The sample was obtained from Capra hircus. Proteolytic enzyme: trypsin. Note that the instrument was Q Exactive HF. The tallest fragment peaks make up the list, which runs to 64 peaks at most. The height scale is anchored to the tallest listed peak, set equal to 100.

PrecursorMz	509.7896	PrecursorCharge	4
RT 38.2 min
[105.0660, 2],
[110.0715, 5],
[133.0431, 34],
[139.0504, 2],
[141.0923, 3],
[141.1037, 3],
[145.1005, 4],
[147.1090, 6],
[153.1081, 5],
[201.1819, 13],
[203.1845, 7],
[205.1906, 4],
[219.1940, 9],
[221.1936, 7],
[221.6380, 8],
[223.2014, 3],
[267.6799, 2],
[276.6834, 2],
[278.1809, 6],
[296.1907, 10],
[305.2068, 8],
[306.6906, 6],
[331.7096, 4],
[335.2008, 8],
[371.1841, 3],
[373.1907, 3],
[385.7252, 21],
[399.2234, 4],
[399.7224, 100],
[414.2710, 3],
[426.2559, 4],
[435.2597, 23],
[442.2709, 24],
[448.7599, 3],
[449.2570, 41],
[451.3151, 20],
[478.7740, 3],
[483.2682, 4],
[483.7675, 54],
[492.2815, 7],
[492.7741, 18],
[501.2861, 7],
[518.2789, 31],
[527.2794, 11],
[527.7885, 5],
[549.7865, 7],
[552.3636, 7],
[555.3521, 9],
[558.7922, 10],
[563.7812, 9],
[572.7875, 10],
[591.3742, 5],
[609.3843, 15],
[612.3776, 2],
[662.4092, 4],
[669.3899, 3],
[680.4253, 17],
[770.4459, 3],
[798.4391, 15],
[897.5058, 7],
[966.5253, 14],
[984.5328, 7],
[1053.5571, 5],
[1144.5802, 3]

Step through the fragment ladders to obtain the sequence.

The precursor at m/z 509.7896, charge 4+, has a neutral mass of 2035.129 Da.

For the y series, read from the C-terminus and start from water plus a proton (19.018):
y1 451.3151: +432.2973 = K(+304.21)
y2 552.3636: +101.0485 = T
y3 609.3843: +57.0207 = G
y4 680.4253: +71.0410 = A
From the last y ion up to MH+: 1355.71 = an unread stretch

From the N-terminus, the b series, with one proton (1.007) as its origin:
b1 442.2709: +441.2636 = H with the terminal +304.21
b2 555.3521: +113.0812 = L/I
b3 612.3776: +57.0255 = G
b4 669.3899: +57.0123 = G
b5 798.4391: +129.0492 = E
b6 897.5058: +99.0667 = V
b7 984.5328: +87.0270 = S
b8 1144.5802: +160.0474 = C(+57.02)

b 1144.5802 plus y 680.4253 differs from the neutral mass plus two protons by 212.14 = a gap that fits L/I + V (order open)

These singly charged ions give only part of the sequence: [+304.2054]-HLGGEVSC[+57.0215][gap 212.14]AGTK[+304.2054]. Leu and Ile weigh the same, so both are written L.

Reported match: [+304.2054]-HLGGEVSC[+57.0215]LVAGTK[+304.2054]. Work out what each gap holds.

212.14 = LV (calculated 212.152)
Total: 2035.135 Da calculated, 2035.129 Da from the precursor.

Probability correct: 99%
Interpreted peaks: {"immonium H": 110.07, "immonium C(cam)": 133.04, "b1^2": 221.64, "y2-18^2": 267.68, "y2^2": 276.68, "b2^2": 278.18, "y3-18^2": 296.19, "b3^2": 306.69, "y4-18^2": 331.71, "b4^2": 335.20, "int. C[+57.0215]LV": 373.19, "b5^2": 399.72, "a1": 414.27, "b1": 442.27, "b6^2": 449.26, "y1": 451.32, "b7-18^2": 483.77, "b7^2": 492.77, "y2": 552.36, "b2": 555.35, "b8-18^2": 563.78, "b8^2": 572.79, "y3-18": 591.37, "y3": 609.38, "b3": 612.38, "y4-18": 662.41, "b4": 669.39, "y4": 680.43, "a5": 770.45, "b5": 798.44, "b6": 897.51, "b7-18": 966.53, "b7": 984.53, "b8": 1144.58}